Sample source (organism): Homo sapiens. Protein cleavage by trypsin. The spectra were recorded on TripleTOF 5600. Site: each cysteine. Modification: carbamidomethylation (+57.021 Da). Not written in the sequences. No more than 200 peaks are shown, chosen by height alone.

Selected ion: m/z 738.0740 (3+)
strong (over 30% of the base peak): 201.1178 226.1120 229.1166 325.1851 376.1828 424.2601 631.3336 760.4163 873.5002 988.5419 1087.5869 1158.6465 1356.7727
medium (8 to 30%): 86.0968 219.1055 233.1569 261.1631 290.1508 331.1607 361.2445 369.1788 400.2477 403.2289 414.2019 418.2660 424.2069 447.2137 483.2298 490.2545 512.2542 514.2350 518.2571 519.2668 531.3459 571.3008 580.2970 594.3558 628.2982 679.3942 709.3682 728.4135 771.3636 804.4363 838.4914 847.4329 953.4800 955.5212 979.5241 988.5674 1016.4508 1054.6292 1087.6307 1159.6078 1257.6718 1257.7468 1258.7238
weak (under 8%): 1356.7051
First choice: DLFAALPQVVAVDINDLGTIK
Reliability: firm, 99%
PTMs: none
Monoisotopic mass: 2211.2151 Da
Error: -6.7 ppm
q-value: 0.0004
Species: Homo sapiens
Neutral mass: 2211.200 Da
Residues the ladder does not order: D1-L2, P7-Q8, N15-D16, T19-K21
Identified fragments:
86.0968: immonium L/I
229.1166: b2
290.1508: internal FAA
325.1851: internal PQV
361.2445: y3
376.1828: b3
400.2477: y4-H2O
403.2289: internal LFAA
418.2660: y4
447.2137: b4
518.2571: b5
531.3459: y5
571.3008: y11-NH3(2+)
594.3558: internal PQVVAV
631.3336: b6
760.4163: y7
873.5002: y8
955.5212: b9
988.5419: y9
1087.5869: y10
1158.6465: y11
1356.7727: y13